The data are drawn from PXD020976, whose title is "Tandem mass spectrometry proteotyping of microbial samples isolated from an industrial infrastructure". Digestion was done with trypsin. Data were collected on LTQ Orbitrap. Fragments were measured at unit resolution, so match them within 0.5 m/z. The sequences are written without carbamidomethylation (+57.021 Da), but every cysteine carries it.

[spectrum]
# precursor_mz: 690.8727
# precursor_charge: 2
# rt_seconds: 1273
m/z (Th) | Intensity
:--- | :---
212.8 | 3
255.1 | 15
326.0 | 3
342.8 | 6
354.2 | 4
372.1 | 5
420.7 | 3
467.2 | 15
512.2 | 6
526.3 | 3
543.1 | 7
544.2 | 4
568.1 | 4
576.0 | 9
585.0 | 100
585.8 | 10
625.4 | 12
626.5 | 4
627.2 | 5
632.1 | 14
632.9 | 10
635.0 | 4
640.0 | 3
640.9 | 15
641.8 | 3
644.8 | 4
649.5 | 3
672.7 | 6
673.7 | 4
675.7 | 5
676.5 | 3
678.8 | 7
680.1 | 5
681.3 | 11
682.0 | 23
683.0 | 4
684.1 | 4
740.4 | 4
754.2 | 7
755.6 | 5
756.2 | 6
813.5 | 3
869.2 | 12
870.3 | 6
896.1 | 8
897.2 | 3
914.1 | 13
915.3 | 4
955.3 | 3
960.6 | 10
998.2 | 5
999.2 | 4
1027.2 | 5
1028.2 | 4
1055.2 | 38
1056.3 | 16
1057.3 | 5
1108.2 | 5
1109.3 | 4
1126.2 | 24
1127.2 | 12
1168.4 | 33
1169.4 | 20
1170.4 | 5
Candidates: {"VILGEDEGTLVHV": "very high"}
Formula: C61H101N15O21
Calculated monoisotopic mass: 1379.7296 Da
Precursor mass error: +0.9 ppm
Intensity explained: 60%
From protein: Uridylate kinase (pyrH, A0A1C0XMY5)
Order not fixed by the main ion series: V1-I2, H12-V13
Matched peaks:
y2+	255.1
b3+	326.0
y3+	354.2
y4+	467.2
b5+	512.2
y5+	568.1
y11++	585.0
y6+	625.4
y6+ isotope	626.5
b6+	627.2
b12++ or y12-H2O++	632.1
p-H2O++	682.0
y7+	754.2
b7+	756.2
y8+	869.2
y8+ isotope	870.3
b9+	914.1
b9+ isotope	915.3
y9+	998.2
y9+ isotope	999.2
y10+	1055.2
y10+ isotope	1056.3
y11+	1168.4
y11+ isotope	1169.4